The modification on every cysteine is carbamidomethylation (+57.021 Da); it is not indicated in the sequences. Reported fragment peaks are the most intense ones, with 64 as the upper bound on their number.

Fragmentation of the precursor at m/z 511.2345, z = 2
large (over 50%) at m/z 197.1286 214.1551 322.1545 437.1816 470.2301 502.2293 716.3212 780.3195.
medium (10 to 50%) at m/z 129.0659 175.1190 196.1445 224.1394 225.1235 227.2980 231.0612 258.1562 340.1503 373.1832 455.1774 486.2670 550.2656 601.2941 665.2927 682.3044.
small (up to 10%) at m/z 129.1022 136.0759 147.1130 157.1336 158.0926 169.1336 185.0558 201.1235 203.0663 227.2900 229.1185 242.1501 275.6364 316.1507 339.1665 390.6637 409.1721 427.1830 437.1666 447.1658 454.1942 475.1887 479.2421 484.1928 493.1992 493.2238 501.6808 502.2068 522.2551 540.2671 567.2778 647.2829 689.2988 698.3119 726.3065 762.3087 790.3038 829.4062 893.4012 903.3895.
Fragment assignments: 158.0926 y(1)-NH3; 175.1190 y(1); 201.1235 LD-CO internal; 203.0663 DD-CO internal; 214.1551 a(2); 224.1394 b(2)-H2O; 225.1235 b(2)-NH3; 229.1185 LD internal; 231.0612 DD internal; 242.1501 b(2); 258.1562 y(2)-CH4SO; 275.6364 y(4)++; 322.1545 y(2); 339.1665 b(3)-H2O; 340.1503 b(3)-NH3; 373.1832 y(3)-CH4SO; 390.6637 y(6)++; 437.1816 y(3); 454.1942 b(4)-H2O; 455.1774 b(4)-NH3; 486.2670 y(4)-CH4SO; 502.2293 parent-H2O++; 550.2656 y(4); 567.2778 b(5)-H2O; 601.2941 y(5)-CH4SO; 647.2829 y(5)-H2O; 665.2927 y(5); 682.3044 b(6)-H2O; 716.3212 y(6)-CH4SO; 762.3087 y(6)-H2O; 780.3195 y(6); 829.4062 y(7)-CH4SO; 893.4012 y(7)
Putative peptide: QLDDLN[Deamidated]M[Oxidation]R
Est. probability: 99%
Precursor error: -0.2 ppm
Intensity explained: 70%
Cleavages seen: 7 of 7
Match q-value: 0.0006
Residues the ladder does not order: none

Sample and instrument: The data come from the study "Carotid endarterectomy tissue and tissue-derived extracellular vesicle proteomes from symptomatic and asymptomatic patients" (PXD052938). Organism of origin: Homo sapiens. Proteolysis was carried out with trypsin. Peptides were fragmented with HCD and the spectra were recorded on Orbitrap Exploris 480.